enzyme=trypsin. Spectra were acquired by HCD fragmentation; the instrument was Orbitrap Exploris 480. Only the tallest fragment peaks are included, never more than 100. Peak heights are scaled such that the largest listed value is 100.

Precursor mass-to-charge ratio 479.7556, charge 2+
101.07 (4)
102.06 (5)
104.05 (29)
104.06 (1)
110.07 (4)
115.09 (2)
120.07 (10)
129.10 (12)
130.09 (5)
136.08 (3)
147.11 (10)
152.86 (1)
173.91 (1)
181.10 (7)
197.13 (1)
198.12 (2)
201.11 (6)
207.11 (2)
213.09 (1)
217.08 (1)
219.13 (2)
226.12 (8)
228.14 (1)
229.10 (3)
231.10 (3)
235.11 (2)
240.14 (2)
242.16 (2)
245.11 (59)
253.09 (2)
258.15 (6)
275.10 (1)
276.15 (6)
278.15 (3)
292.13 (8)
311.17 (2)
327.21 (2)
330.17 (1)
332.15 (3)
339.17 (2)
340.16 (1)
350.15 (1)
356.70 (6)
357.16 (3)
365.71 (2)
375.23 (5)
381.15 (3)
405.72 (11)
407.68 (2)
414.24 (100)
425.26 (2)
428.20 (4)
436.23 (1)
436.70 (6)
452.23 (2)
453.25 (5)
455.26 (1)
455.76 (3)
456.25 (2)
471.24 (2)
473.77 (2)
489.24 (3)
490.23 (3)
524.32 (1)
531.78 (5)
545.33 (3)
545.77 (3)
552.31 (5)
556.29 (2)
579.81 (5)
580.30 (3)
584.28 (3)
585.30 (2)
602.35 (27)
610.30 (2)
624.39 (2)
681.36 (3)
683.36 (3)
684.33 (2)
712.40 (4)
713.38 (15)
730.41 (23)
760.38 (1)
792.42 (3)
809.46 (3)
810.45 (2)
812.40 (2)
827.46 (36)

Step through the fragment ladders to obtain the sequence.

Neutral precursor mass: 957.497 Da, from m/z 479.7556 at charge 2+.

y ions read from the C-terminal end; the starting point is water plus a proton (19.018):
y1 147.11: +128.09 = K
y2 276.15: +129.04 = E
y3 375.23: +99.08 = V
y5 545.33: +170.10 = a gap, perhaps A + V, or G + L/I
y6 602.35: +57.02 = G
y7 730.41: +128.06 = Q
y8 827.46: +97.05 = P
Interval from the last y ion to the full peptide (MH+): 131.04 = M

b ladder from the N-terminus, baseline proton = 1.007:
b2 229.10: +228.09 = a gap, perhaps D + L/I, or E + V, or M + P, or N + N
b3 357.16: +128.06 = Q
b(n) 584.28: +227.12 = a gap, perhaps A + R, or L/I + N, or Q + V
b(n) 683.36: +99.08 = V
b(n) 812.40: +129.04 = E
End of the b ladder to MH+ - H2O: 128.09 = K

Together the steps give MPQG<gap 170.10>VEK, with each open stretch written as its mass.

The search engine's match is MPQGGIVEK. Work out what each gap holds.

170.10 = GI (calculated 170.106)
Its calculated mass is 957.495 Da, and the precursor gives 957.497.

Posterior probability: 99%
Peak annotations:
147.11  y1
276.15  y2
375.23  y3
545.33  y5
602.35  y6
730.41  y7
365.71  y7^2+
827.46  y8
414.24  y8^2+
229.10  b2
357.16  b3
584.28  b6
683.36  b7
812.40  b8
129.10  y1-H2O
130.09  y1-NH3
258.15  y2-H2O
712.40  y7-H2O
713.38  y7-NH3
356.70  y7-H2O^2+
809.46  y8-H2O
405.72  y8-NH3^2+
201.11  a2
556.29  a6
471.24  p-NH3^2+
198.12  internal PQ-CO
226.12  internal PQ
228.14  internal GGI
327.21  internal GGIV
340.16  internal PQGG
453.25  internal PQGGI
552.31  internal PQGGIV
101.07  immonium Q
102.06  immonium E
104.05  immonium M